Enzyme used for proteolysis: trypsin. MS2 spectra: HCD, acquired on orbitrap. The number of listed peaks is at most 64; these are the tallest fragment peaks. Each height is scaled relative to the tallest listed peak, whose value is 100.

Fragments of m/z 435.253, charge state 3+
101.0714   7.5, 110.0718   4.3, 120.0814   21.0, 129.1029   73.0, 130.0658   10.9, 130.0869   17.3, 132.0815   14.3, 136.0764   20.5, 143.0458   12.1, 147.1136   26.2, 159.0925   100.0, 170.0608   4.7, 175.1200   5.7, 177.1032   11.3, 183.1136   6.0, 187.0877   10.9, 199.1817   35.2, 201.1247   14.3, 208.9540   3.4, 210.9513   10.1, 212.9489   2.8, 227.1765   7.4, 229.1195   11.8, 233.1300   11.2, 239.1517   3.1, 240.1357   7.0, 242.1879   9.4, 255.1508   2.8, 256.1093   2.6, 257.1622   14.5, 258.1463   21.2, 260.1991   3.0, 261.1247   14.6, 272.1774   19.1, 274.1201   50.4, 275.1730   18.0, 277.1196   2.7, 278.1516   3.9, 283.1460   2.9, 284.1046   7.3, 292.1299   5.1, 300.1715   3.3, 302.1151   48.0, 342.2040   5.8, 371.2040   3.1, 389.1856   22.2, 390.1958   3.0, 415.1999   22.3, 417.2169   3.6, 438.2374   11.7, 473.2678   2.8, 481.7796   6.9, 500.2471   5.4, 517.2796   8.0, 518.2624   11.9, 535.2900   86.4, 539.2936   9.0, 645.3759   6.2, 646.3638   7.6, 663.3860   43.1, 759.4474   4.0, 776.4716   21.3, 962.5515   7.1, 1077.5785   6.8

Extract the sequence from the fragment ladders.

A precursor at m/z 435.253 with charge 3+ means a neutral mass of 1302.737 Da.

y-ion ladder, read starting at the C-terminus, from H2O plus a proton (19.018):
y1 147.1136: +128.0958 = K
y2 275.1730: +128.0594 = Q
y3 438.2374: +163.0644 = Y
y4 535.2900: +97.0526 = P
y5 663.3860: +128.0960 = K
y6 776.4716: +113.0856 = L/I
y7 962.5515: +186.0799 = W
y8 1077.5785: +115.0270 = D
Spacing between the final y ion and MH+: 226.17 = tentatively L/I + L/I

b ions: N-terminus first, starting mass one proton (1.007):
b2 227.1765: +226.1692 = tentatively L/I + L/I
b3 342.2040: +115.0275 = D

Partial sequence: [226.1692 Da]DWLKPYQK. L = Leu or Ile.

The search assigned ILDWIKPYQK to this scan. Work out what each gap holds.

The gap of 226.1692 is IL, calculated 226.168.
Whole peptide: calculated 1302.734 Da, measured 1302.737.

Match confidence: 99%
Explained peaks: Imm-Q = 101.0714, y1-H2O = 129.1029, y1-NH3 = 130.0869, Imm-Y = 136.0764, y1 = 147.1136, Imm-W = 159.0925, a2 = 199.1817, LD-CO internal = 201.1247, b2 = 227.1765, LD internal = 229.1195, PY-CO internal = 233.1300, IK internal = 242.1879, y2-H2O = 257.1622, y2-NH3 = 258.1463, PY internal = 261.1247, WI-CO internal = 272.1774, DW-CO internal = 274.1201, y2 = 275.1730, YQ internal = 292.1299, WI internal = 300.1715, DW internal = 302.1151, b3 = 342.2040, PYQ internal = 389.1856, LDW internal = 415.1999, y3 = 438.2374, y7-NH3++ = 473.2678, y7++ = 481.7796, y4-H2O = 517.2796, y4-NH3 = 518.2624, y4 = 535.2900, y8++ = 539.2936, y5-NH3 = 646.3638, y5 = 663.3860, y6-NH3 = 759.4474, y6 = 776.4716, y7 = 962.5515, y8 = 1077.5785